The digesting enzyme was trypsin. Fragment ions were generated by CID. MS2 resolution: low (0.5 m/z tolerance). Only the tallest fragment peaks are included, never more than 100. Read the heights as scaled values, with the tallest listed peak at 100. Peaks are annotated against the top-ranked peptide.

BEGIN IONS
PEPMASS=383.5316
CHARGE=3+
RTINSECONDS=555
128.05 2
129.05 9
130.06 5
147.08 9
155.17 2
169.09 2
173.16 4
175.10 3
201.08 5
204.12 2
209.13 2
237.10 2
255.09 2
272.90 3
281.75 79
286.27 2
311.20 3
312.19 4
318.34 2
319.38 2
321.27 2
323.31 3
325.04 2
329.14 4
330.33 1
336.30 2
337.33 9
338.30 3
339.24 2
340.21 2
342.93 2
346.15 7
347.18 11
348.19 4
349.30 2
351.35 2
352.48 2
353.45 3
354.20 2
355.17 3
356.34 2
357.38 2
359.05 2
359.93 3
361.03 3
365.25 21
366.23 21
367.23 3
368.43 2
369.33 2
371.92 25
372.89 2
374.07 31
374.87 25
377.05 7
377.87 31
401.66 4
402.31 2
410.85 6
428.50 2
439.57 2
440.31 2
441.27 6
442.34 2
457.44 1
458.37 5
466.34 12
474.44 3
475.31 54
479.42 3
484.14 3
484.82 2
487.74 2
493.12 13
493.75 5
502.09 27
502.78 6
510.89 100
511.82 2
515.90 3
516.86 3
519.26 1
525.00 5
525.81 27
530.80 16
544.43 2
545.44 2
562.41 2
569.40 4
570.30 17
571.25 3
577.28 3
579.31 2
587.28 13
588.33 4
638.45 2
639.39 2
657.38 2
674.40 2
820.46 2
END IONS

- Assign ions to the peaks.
  147.08,y1
347.18,y3
475.31,y4
562.41,y5
281.75,y5²⁺
510.89,y9²⁺
587.28,b5
129.05,y1-H2O
466.34,y8-H2O²⁺
337.33,y6-H2O²⁺ or b6²⁺
493.12,b9-H2O²⁺ or b9-NH3²⁺
502.09,b9²⁺ or y9-H2O²⁺
377.87,precursor-H2O³⁺
588.33,b5+i

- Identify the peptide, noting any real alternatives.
  KAEEESKAEK
ID confidence: 0.99
Next best: none